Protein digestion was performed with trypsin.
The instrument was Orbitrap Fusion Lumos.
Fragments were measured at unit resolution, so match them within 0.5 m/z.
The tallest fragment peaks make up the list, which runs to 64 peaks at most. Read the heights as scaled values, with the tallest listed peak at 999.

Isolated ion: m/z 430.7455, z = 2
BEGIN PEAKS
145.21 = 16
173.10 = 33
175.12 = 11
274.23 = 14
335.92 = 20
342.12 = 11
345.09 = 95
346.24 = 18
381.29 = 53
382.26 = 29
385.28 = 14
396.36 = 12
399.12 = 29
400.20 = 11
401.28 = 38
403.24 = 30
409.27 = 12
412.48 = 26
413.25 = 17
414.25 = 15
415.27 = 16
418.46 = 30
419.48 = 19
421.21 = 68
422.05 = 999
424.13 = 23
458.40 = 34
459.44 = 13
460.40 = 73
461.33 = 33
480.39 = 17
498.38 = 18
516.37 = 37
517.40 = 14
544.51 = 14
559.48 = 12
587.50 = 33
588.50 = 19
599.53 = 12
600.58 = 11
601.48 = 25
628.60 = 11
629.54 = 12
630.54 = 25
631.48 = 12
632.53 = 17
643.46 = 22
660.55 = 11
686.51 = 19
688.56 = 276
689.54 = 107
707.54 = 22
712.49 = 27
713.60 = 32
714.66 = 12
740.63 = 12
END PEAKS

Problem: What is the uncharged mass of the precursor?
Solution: M = (m/z − 1.00728) × 2 = 859.476 Da.

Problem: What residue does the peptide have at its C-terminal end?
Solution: R = arginine.

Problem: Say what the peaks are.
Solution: {"b2+": 173.10, "y3+ or y6++": 345.09, "b4+": 403.24, "precursor-H2O++": 422.05, "y4+": 458.40, "y4+ 13C": 459.44, "b5+": 516.37, "b5+ 13C": 517.40, "y5+": 587.50, "y6+": 688.56, "y6+ 13C": 689.54}

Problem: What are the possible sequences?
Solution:
#1 TATELGIR	0.95